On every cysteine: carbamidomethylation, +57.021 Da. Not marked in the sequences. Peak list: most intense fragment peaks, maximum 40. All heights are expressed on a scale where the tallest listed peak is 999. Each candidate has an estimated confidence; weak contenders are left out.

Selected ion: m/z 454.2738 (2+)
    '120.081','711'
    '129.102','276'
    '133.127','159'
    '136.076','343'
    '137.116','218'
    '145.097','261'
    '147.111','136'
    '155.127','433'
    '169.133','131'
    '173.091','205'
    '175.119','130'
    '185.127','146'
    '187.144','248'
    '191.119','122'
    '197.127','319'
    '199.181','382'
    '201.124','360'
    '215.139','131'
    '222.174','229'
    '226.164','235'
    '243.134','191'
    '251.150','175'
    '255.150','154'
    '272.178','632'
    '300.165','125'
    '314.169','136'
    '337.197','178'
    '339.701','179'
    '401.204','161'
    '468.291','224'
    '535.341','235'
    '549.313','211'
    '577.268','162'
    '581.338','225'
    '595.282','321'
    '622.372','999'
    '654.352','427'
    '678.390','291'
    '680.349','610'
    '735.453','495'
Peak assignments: 222.17 y2 | 535.34 y5 | 622.37 y6 | 735.45 y7 | 173.09 b2 | 133.13 y1-H2O | 145.10 a2 | 314.17 internal ALE | 401.20 internal SALE
Call: ATISALEAK(+4.03)
Probability correct: 0.99
Lower-ranked matches: none in contention
Modified residues: a SILAC label on K9
Formula: C39H66[2H]4N10O14
Explained intensity: 25%
Cleavages seen: 4 of 8
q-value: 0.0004
Taxon: Homo sapiens
Observed mass: 906.533 Da

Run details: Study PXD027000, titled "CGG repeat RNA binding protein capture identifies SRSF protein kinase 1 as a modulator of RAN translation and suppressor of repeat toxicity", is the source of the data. This one is from Homo sapiens. Sample conditions: strain: HEK293T; material: cells; extract: FLAG pull-down of PP7-tagged RNA. The peptides come from proteins digested with trypsin. The fragmentation method was HCD, and the measurements were made on Orbitrap Fusion.